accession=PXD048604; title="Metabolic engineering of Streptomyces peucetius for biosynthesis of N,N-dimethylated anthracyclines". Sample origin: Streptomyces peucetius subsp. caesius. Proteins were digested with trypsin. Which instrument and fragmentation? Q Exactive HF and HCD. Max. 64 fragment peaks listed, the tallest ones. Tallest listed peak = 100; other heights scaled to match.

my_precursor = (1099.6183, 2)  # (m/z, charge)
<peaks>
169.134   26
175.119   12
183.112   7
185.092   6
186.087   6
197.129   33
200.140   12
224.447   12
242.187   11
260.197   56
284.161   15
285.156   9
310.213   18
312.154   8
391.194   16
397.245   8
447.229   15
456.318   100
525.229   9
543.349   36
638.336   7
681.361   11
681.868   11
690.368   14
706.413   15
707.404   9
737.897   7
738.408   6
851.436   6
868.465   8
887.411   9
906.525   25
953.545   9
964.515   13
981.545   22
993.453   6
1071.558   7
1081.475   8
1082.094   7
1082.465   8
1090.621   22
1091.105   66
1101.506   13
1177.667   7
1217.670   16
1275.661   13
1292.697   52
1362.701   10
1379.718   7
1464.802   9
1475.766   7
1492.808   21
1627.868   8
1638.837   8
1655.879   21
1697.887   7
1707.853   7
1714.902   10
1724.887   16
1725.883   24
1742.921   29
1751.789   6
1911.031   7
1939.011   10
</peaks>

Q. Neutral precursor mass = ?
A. With 1.00728 as the proton mass, (m/z − 1.00728) × 2 = 2197.222 Da.

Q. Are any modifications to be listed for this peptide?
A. None.

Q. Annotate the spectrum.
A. 260.197 (y2 +LK) | 456.318 (y4 +PV) | 543.349 (y5 +S) | 706.413 (y6 +Y) | 906.525 (y8 +SI) | 1217.670 (y11 +PVD) | 285.156 (b3 +QVG) | 868.465 (b8) | 981.545 (b9 +I) | 1177.667 (b11 +PV) | 1292.697 (b12 +D) | 1379.718 (b13 +S) | 690.368 (b13²⁺) | 1492.808 (b14 +I) | 1655.879 (b15 +Y) | 1742.921 (b16 +S) | 1939.011 (b18 +PV) | 242.187 (y2-H2O) | 525.229 (b5-NH3) | 851.436 (b8-NH3) | 964.515 (b9-NH3) | 1275.661 (b12-NH3) | 638.336 (b12-NH3²⁺) | 1362.701 (b13-NH3) | 681.361 (b13-H2O²⁺) | 1475.766 (b14-NH3) | 737.897 (b14-H2O²⁺) | 1638.837 (b15-NH3) | 1724.887 (b16-H2O) | 1725.883 (b16-NH3) | 200.140 (a2) | 1714.902 (a16) | 1911.031 (a18) | 1090.621 (precursor-H2O²⁺) | 1091.105 (precursor-NH3²⁺) | 169.134 (int. PV-CO) | 185.092 (int. SP) | 186.087 (int. GQ) | 197.129 (int. PV) | 284.161 (int. SPV) | 310.213 (int. IPV) | 312.154 (int. PVD) | 397.245 (int. SPVL) | 681.868 (b13-H2O²⁺ iso1)

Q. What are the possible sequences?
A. QVGQEIGRIPVDSIYSPVLK
Posterior probability: 99%

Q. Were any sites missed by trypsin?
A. Cleavage was missed after R8, for a total of 1.

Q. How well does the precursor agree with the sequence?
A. From the calculated m/z, 1099.6126, an error of +5.2 ppm follows.